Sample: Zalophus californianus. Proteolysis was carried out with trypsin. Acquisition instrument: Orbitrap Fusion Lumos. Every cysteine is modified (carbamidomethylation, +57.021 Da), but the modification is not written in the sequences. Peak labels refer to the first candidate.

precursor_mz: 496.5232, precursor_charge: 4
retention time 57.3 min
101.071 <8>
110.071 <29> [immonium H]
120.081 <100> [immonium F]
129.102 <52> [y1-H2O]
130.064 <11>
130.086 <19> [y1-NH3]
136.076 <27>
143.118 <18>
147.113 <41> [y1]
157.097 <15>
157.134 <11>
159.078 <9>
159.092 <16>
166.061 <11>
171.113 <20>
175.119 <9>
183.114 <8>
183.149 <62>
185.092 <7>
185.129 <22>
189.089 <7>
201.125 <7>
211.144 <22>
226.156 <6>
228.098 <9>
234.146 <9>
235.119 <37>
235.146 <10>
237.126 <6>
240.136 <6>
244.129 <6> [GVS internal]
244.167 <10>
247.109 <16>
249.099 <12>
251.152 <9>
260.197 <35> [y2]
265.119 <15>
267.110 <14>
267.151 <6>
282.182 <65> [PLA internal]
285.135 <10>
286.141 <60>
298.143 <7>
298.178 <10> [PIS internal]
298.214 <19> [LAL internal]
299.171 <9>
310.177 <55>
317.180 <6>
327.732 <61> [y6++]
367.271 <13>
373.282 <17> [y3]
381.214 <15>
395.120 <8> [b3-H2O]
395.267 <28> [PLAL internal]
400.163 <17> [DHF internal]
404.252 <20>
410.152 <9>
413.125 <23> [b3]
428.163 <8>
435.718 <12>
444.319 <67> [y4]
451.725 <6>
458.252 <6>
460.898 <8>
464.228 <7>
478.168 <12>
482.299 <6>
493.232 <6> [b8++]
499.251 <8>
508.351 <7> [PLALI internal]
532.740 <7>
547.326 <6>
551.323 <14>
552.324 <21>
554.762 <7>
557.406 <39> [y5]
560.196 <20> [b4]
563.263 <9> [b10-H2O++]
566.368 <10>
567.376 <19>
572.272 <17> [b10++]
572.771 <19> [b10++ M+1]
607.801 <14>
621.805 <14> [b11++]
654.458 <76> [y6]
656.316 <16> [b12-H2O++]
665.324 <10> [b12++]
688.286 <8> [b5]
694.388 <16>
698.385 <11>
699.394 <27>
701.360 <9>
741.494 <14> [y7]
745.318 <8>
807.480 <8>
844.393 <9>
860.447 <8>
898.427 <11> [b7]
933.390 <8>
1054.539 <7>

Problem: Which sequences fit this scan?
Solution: CDHFKPISTGVSPLALIK [almost certain, 99%]

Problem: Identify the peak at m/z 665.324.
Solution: For m/z 665.324, the assignment is b12++: the first 12 residues (CDHFKPISTGVS), charge 2+.

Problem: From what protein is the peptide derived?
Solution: Apolipoprotein B-100 isoform X1 (APOB, A0A6J2FF83), residues 208 to 225.